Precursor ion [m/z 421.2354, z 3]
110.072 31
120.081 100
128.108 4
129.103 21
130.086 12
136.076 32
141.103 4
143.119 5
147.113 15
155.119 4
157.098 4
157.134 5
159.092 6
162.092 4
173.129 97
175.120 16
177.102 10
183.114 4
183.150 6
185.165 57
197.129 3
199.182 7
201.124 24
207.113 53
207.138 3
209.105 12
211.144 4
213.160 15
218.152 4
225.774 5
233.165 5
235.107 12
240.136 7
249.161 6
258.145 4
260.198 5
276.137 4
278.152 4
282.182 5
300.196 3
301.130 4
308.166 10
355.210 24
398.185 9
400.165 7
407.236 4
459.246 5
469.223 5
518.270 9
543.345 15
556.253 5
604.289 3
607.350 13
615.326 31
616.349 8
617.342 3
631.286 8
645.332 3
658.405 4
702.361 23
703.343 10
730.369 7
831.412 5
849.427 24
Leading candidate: VLSLFSPYHAK
Probability: 99%
Other contenders: -
Mods: none
Precursor error: -1.8 ppm
Bond coverage: 9 of 10
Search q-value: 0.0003
Observed mass: 1260.684 Da
Stretches of unproven order: V1-L2
Ions assigned: 110.072 [immonium H]; 120.081 [immonium F]; 129.103 [y_1-H2O]; 130.086 [y_1-NH3]; 136.076 [immonium Y]; 147.113 [y_1]; 185.165 [a_2]; 201.124 [y_2-NH3]; 207.113 [internal FS-CO]; 209.105 [internal HA]; 213.160 [b_2]; 218.152 [y_2]; 235.107 [internal FS]; 282.182 [b_3-H2O]; 300.196 [b_3]; 301.130 [internal YH]; 308.166 [y_5++]; 355.210 [y_3]; 398.185 [internal PYH]; 469.223 [internal PYHA]; 518.270 [y_4]; 615.326 [y_5]; 702.361 [y_6]; 831.412 [y_7-H2O]; 849.427 [y_7]

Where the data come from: The proteins underwent trypsin digestion. How were the ions fragmented? By HCD.